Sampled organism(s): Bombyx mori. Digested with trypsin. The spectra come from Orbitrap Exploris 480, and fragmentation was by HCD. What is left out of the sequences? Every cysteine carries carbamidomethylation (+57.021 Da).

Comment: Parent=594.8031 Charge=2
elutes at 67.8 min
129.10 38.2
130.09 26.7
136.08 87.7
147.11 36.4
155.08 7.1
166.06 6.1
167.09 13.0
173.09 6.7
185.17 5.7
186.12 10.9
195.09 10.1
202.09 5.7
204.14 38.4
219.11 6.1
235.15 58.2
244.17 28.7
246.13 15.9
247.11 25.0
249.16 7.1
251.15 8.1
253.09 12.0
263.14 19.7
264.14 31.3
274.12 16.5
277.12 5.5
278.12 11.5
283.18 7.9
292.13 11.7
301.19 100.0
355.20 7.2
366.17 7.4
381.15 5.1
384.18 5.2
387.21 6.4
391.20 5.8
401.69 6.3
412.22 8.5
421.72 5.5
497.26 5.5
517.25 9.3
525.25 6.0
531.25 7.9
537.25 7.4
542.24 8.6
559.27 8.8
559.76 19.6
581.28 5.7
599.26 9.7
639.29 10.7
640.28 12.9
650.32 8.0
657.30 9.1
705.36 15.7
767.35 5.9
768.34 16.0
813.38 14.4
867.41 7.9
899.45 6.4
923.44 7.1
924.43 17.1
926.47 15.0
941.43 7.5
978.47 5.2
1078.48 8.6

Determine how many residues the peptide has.
It contains 9 residues.

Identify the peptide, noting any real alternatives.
{"YVIYNYEPK": 0.99}

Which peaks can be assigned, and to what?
{"imm(Y)": 136.08, "a2": 235.15, "y1-H2O": 129.10, "y1": 147.11, "y2": 244.17, "y1-NH3": 130.09, "b2": 263.14, "y7": 926.47, "y6": 813.38, "y5": 650.32, "y3-H2O": 355.20, "internal IYN": 391.20}